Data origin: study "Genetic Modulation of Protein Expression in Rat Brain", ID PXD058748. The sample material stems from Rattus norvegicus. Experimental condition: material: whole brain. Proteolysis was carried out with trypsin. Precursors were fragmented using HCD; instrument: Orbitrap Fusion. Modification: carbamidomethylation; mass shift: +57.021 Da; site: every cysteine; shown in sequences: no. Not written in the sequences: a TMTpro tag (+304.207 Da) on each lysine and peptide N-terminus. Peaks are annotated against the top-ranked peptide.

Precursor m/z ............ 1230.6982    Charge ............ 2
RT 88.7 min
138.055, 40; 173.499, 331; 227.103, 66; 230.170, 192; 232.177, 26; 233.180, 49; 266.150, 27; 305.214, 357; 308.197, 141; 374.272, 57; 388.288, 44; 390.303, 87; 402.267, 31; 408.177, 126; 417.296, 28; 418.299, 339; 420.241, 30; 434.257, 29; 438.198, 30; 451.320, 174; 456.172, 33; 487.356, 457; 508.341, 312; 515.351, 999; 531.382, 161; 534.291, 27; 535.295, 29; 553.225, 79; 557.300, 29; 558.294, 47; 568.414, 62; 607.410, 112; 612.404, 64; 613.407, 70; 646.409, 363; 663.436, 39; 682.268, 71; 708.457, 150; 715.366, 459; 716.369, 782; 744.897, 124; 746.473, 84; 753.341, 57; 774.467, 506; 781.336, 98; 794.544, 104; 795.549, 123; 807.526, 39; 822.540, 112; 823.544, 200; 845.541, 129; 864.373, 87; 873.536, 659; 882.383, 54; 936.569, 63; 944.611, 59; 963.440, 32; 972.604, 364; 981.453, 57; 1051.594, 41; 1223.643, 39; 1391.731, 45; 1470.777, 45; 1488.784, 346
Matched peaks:
266.150 internal PPA
305.214 whole tag
390.303 a1
418.299 b1
438.198 internal PPAGD
451.320 y1
456.172 internal PAGDD
508.341 y2
531.382 b2
553.225 internal PPAGDD
607.410 y3
646.409 b3
708.457 y4
744.897 y12 2+
746.473 a4
774.467 b4
807.526 y5
845.541 a5
873.536 b5
936.569 y6
944.611 a6
972.604 b6
1051.594 y7
1223.643 y9
1391.731 y11
1470.777 y12-H2O
1488.784 y12
First choice: LLDQVVPPAGDDEVTVGK, probability 0.99
Formula: C97[13C]14H184N22[15N]4O35
Calculated mass: 2459.3769 Da
Precursor error: +2.0 ppm
Explained intensity: 48%
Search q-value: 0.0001
Precursor neutral mass: 2459.382 Da
Order not shown by the fragments: P8-A9, G10-D11